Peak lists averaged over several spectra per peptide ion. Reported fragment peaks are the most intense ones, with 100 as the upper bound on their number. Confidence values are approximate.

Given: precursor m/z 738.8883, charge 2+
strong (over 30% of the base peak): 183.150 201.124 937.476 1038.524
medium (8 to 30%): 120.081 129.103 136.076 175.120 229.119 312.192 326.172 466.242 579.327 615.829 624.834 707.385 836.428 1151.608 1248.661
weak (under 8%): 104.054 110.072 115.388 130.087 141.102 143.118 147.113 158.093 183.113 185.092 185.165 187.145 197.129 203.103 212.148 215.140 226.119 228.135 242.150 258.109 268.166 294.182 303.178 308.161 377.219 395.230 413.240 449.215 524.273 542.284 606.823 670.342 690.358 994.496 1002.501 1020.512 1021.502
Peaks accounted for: 175.120 is y1 | 303.178 is y2 | 466.242 is y3 | 579.327 is y4 | 707.385 is y5 | 836.428 is y6 | 937.476 is y7 | 1038.524 is y8 | 1151.608 is y9 | 1248.661 is y10 | 624.834 is y10²⁺ | 229.119 is b2 | 326.172 is b3 | 158.093 is y1-NH3 | 449.215 is y3-NH3 | 690.358 is y5-NH3 | 1020.512 is y8-H2O | 1021.502 is y8-NH3 | 615.829 is y10-H2O²⁺ | 308.161 is b3-H2O | 201.124 is a2 | 185.092 is internal TT-H2O | 187.145 is internal IT-CO | 197.129 is internal IT-H2O | 203.103 is internal TT | 215.140 is internal IT | 242.150 is internal QL | 258.109 is internal EQ | 294.182 is internal PIT-H2O | 312.192 is internal PIT | 413.240 is internal PITT | 542.284 is internal PITTE | 670.342 is internal PITTEQ | 136.076 is immonium Y
Peptide: DLPITTEQLYQR
Confidence in the match: confident
PTMs: none
Calculated monoisotopic mass: 1475.7620 Da
Explained intensity: 71%
Bonds covered: 10 of 11
Residues whose order the peaks leave open: D1-L2

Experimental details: The sample analysed here came from Escherichia coli. Method used for fragmentation: HCD.